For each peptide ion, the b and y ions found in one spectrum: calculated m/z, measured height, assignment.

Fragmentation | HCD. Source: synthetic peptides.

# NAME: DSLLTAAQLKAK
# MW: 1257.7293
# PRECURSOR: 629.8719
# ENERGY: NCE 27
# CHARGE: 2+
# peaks
830.509 100% <y8>
316.150 62% <b3>
729.462 43% <y7>
943.594 36% <y9>
658.425 29% <y6>
472.300 24% <y9++>
528.842 20% <y10++>
429.234 17% <b4>
218.150 12% <y2>
572.358 12% <y11++>
203.066 10% <b2>
530.282 10% <b5>
587.388 9% <y5>
346.245 8% <y3>
459.329 7% <y4>
147.113 6% <y1>
415.758 6% <y8++>
601.319 4% <b6>
1112.631 4% <b11>
672.356 3% <b7>
913.499 3% <b9>
1056.678 3% <y10>
800.415 2% <b8>
365.235 1% <y7++>
1041.594 1% <b10>
521.301 1% <b10++>
556.819 1% <b11++>

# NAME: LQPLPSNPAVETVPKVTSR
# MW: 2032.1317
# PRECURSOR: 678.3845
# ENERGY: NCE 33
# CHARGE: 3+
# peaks
791.433 100% <y15++>
687.415 44% <y6>
242.150 42% <b2>
642.370 33% <y12++>
1283.732 33% <y12>
896.502 26% <y17++>
1016.573 25% <y9>
887.531 17% <y8>
1115.642 14% <y10>
1017.573 13% <b10>
699.391 13% <y13++>
742.907 11% <y14++>
344.211 7% <y6++>
786.483 7% <y7>
847.975 7% <y16++>
1186.679 5% <y11>
363.199 5% <y3>
175.119 5% <y1>
339.203 4% <b3>
1581.859 3% <y15>
462.267 3% <y4>
1397.775 2% <y13>
593.843 1% <y11++>
1484.807 1% <y14>

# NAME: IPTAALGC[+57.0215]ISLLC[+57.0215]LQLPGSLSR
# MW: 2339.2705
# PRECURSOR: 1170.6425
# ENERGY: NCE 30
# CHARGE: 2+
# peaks
616.341 100% <y6>
454.266 50% <b5>
1443.799 38% <y13>
1130.599 33% <y10>
729.425 27% <y7>
1243.683 26% <y11>
857.484 20% <y8>
1773.935 19% <y16>
784.402 18% <b8>
567.350 15% <b6>
970.568 14% <y9>
1556.883 12% <y14>
1356.767 12% <y12>
383.229 11% <b4>
897.486 9% <b9>
312.192 8% <b3>
211.144 8% <b2>
1097.602 7% <b11>
1716.914 7% <y15>
262.151 6% <y2>
175.119 6% <y1>
624.372 6% <b7>
984.518 5% <b10>
519.289 5% <y5>
1887.019 5% <y17>
375.235 2% <y3>
462.267 1% <y4>

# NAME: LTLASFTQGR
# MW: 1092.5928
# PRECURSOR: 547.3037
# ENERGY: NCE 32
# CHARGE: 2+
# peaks
695.347 100% <y6>
766.384 99% <y7>
879.468 70% <y8>
215.139 42% <b2>
608.315 28% <y5>
461.247 23% <y4>
980.516 16% <y9>
360.199 6% <y3>
328.223 5% <b3>
232.140 5% <y2>
175.119 4% <y1>
399.260 3% <b4>
304.661 1% <y5++>
440.238 1% <y8++>
486.292 1% <b5>
383.696 1% <y7++>
348.177 1% <y6++>
490.762 1% <y9++>

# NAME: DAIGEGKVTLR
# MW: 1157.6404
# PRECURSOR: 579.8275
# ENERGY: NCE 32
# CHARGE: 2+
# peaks
859.500 100% <y8>
430.253 52% <y8++>
486.795 45% <y9++>
673.436 44% <y6>
187.071 25% <b2>
488.319 19% <y4>
175.119 19% <y1>
522.314 17% <y10++>
802.478 16% <y7>
300.155 13% <b3>
389.251 13% <y3>
972.584 10% <y9>
357.177 9% <b4>
337.221 8% <y6++>
616.414 7% <y5>
401.743 5% <y7++>
288.203 4% <y2>
486.219 2% <b5>
770.404 1% <b8>

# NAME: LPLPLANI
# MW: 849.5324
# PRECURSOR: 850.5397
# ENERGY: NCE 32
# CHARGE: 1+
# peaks
527.319 100% <y5>
211.144 36% <b2>
421.281 16% <b4>
324.228 14% <b3>
605.402 12% <b6>
737.456 11% <y7>
534.365 10% <b5>
640.403 9% <y6>
317.182 8% <y3>
719.445 6% <b7>
246.145 3% <y2>
430.266 2% <y4>

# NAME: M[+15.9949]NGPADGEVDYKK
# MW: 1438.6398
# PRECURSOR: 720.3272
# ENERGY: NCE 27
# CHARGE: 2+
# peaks
838.430 100% <y7>
262.086 98% <b2>
1121.547 95% <y10>
1178.569 87% <y11>
589.788 54% <y11++>
319.107 51% <b3>
438.271 49% <y3>
953.457 46% <y8>
602.224 35% <b6>
553.298 33% <y4>
561.277 28% <y10++>
147.113 23% <y1>
275.208 21% <y2>
1002.383 19% <b10>
1024.495 12% <y9>
487.197 11% <b5>
1292.612 11% <y12>
646.810 8% <y12++>
887.356 8% <b9>
788.288 7% <b8>
781.409 7% <y6>
1165.447 5% <b11>
659.245 2% <b7>
416.160 2% <b4>

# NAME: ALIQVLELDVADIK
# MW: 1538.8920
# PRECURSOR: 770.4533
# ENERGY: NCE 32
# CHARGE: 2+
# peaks
1015.567 100% <y9>
1114.635 59% <y10>
185.128 53% <b2>
902.483 48% <y8>
773.440 32% <y7>
545.329 26% <y5>
1242.694 25% <y11>
298.213 25% <b3>
660.356 25% <y6>
260.197 23% <y2>
426.271 23% <b4>
446.261 22% <y4>
525.340 20% <b5>
375.224 14% <y3>
147.113 9% <y1>
1355.778 6% <y12>
638.424 4% <b6>
767.466 4% <b7>
621.851 1% <y11++>
880.550 1% <b8>
678.393 1% <y12++>

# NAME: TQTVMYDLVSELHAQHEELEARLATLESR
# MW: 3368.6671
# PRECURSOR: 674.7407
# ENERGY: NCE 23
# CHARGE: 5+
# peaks
773.728 100% <y20+++>
230.114 66% <b2>
980.822 55% <y25+++>
806.751 49% <y21+++>
937.142 42% <y24+++>
882.788 40% <y23+++>
844.445 19% <y22+++>
331.161 15% <b3>
744.717 12% <y19+++>
664.008 12% <y17+++>
605.325 11% <y5>
701.703 10% <y18+++>
508.796 9% <y9++>
262.151 9% <y2>
839.360 8% <b7>
952.444 6% <b8>
629.859 5% <y11++>
694.381 5% <y12++>
430.230 4% <b4>
561.270 4% <b5>
618.322 4% <y16+++>
827.431 4% <y14++>
926.979 3% <y16++>
995.509 3% <y17++>
758.902 3% <y13++>
891.461 3% <y15++>
1160.088 2% <y20++>
573.317 2% <y10++>
551.957 1% <y14+++>
785.370 1% <b20+++>
175.119 1% <y1>
1052.051 1% <y18++>
1013.845 1% <y26+++>

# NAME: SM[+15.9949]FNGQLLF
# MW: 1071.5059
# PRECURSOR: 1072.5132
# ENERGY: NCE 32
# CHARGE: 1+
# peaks
235.075 100% <b2>
553.208 65% <b5>
382.143 46% <b3>
794.350 45% <b7>
681.266 34% <b6>
496.186 33% <b4>
907.434 9% <b8>
279.170 9% <y2>

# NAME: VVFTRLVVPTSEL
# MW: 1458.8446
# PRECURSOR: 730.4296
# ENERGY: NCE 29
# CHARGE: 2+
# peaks
914.582 100% <b8>
546.277 72% <y5>
815.514 29% <b7>
645.345 16% <y6>
1199.715 7% <b11>
348.177 7% <y3>
1112.683 7% <b10>
1261.715 7% <y11>
716.445 6% <b6>
199.144 6% <b2>
603.361 3% <b5>
132.102 3% <y1>
449.224 2% <y4>
1328.757 2% <b12>
261.145 2% <y2>
1114.647 2% <y10>
1013.599 1% <y9>
664.882 1% <b12++>
457.795 1% <b8++>
408.261 1% <b7++>
506.321 1% <b9++>
346.213 1% <b3>
358.726 1% <b6++>

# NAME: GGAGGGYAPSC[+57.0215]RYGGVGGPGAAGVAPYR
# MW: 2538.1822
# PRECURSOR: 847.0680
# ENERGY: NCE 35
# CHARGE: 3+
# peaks
974.976 100% <y20++>
1010.495 40% <y21++>
662.362 18% <y6>
733.399 15% <y7>
1072.553 14% <y12>
175.119 14% <y1>
506.272 12% <y4>
958.510 12% <y10>
435.235 10% <y3>
1092.026 10% <y22++>
1120.537 9% <y23++>
861.458 8% <y9>
1149.048 8% <y24++>
243.109 8% <b4>
1177.558 7% <y25++>
926.450 7% <y19++>
357.152 7% <b6>
1015.532 6% <y11>
186.087 6% <b3>
1285.665 5% <y15>
1448.728 5% <y16>
804.436 4% <y8>
605.341 4% <y5>
882.934 4% <y18++>
300.130 3% <b5>
479.759 3% <y10++>
1228.643 3% <y14>
591.252 3% <b8>
546.238 3% <b12++>
115.050 3% <b2>
520.215 2% <b7>
1171.622 2% <y13>
802.918 2% <y17++>
1368.575 2% <b15>

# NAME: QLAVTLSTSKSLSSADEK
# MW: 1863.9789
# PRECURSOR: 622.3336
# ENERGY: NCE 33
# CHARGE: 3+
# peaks
727.373 100% <y14++>
147.113 65% <y1>
836.400 65% <y8>
620.307 50% <y12++>
812.425 50% <y16++>
636.284 42% <y6>
276.155 34% <y2>
676.849 28% <y13++>
749.368 27% <y7>
1051.527 26% <y10>
242.150 23% <b2>
1239.606 18% <y12>
391.182 12% <y3>
776.907 10% <y15++>
313.187 10% <b3>
1152.574 8% <y11>

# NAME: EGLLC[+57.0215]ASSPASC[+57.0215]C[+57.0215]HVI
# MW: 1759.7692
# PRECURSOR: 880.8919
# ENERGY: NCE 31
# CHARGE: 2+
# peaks
943.412 100% <y8>
300.155 79% <b3>
1117.476 52% <y10>
1348.544 47% <y12>
1188.514 45% <y11>
187.071 42% <b2>
1030.444 39% <y9>
775.323 25% <y6>
368.229 20% <y3>
528.260 17% <y4>
688.291 12% <y5>
413.239 9% <b4>
846.360 8% <y7>
1461.628 8% <y13>
472.210 6% <y8++>
573.270 5% <b5>
132.102 2% <y1>
731.318 2% <y13++>
674.776 2% <y12++>
818.371 2% <b8>
231.170 1% <y2>